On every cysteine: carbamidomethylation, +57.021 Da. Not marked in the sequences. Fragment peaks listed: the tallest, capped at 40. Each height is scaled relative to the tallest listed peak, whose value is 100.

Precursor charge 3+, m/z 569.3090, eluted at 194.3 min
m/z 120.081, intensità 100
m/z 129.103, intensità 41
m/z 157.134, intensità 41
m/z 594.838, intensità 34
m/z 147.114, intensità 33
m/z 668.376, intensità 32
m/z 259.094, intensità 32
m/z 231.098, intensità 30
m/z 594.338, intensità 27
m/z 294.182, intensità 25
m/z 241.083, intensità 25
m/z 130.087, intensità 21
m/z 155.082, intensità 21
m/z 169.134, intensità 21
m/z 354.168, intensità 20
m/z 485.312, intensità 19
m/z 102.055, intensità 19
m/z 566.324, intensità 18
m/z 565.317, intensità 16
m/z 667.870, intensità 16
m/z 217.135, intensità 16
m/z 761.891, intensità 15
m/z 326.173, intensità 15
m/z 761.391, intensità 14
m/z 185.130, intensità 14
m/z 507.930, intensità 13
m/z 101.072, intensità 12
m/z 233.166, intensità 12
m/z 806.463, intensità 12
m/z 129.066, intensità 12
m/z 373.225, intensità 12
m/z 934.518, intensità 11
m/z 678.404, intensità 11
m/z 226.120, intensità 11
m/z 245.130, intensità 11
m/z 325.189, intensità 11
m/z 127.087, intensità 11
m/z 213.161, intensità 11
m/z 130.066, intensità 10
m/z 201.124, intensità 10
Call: EEIFGPVQ(+0.98)EILRFK
Estimated probability: 90%
Explained intensity: 60%; Protein's organism: Homo sapiens; Observed mass: 1704.905 Da; Order not fixed by the main ion series: G5-V7, Q8-R12
Matched peaks: 102.055 [a1]; 120.081 [F immonium]; 127.087 [int. GP-CO]; 129.103 [y1-H2O]; 130.087 [y1-NH3]; 147.114 [y1]; 155.082 [int. GP]; 217.135 [y3-NH3++]; 231.098 [a2]; 241.083 [b2-H2O]; 259.094 [b2]; 294.182 [y2]; 326.173 [int. PVQ(+0.98)]; 354.168 [b3-H2O]; 594.338 [y10++]; 594.838 [y10++ M+1]; 667.870 [y11++]; 934.518 [y7]

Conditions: Sample organism: Homo sapiens. Sample details: method: Q Exactive, LC-MS/MS. The sample was digested using trypsin. Spectra were acquired by HCD fragmentation.